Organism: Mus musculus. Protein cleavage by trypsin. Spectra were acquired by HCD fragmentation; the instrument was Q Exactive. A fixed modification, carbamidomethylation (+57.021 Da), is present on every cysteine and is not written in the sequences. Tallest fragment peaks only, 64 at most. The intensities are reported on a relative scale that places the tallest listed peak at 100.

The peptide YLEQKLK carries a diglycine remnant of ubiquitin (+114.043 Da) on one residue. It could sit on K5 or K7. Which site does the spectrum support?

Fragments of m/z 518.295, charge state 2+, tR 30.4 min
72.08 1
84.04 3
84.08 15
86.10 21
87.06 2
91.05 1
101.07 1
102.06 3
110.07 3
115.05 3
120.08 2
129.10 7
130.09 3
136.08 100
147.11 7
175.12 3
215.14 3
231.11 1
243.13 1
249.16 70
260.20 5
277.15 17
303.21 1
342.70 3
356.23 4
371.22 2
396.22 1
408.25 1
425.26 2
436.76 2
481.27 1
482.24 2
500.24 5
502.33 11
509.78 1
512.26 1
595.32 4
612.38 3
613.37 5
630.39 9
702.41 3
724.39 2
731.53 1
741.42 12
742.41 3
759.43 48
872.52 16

The modification is located at K5, i.e. YLEQK(gg)LK. y1 at 147.11 and y2 at 260.20 will fit K5 but will not fit K7.

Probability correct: 0.99
Fragment assignments: 136.08 (Imm-Y) | 249.16 (a2) | 759.43 (y5) | 86.10 (Imm-L/I) | 277.15 (b2) | 872.52 (y6) | 84.08 (Imm-K-NH3) | 741.42 (y5-H2O) | 502.33 (y3) | 630.39 (y4) | 129.10 (y1-H2O) | 147.11 (y1) | 500.24 (internal-EQK(gg)) | 613.37 (y4-NH3) | 260.20 (y2) | 356.23 (internal-K(gg)L) | 612.38 (y4-H2O) | 742.41 (y5-NH3) | 84.04 (Imm-E-H2O) | 130.09 (y1-NH3) | 215.14 (internal-LE-CO) | 102.06 (Imm-E) | 482.24 (internal-EQK(gg)-H2O) | 371.22 (y5-H2O²⁺) | 436.76 (y6²⁺) | 509.78 (precursor-NH3²⁺) | 243.13 (internal-LE) | 101.07 (Imm-Q)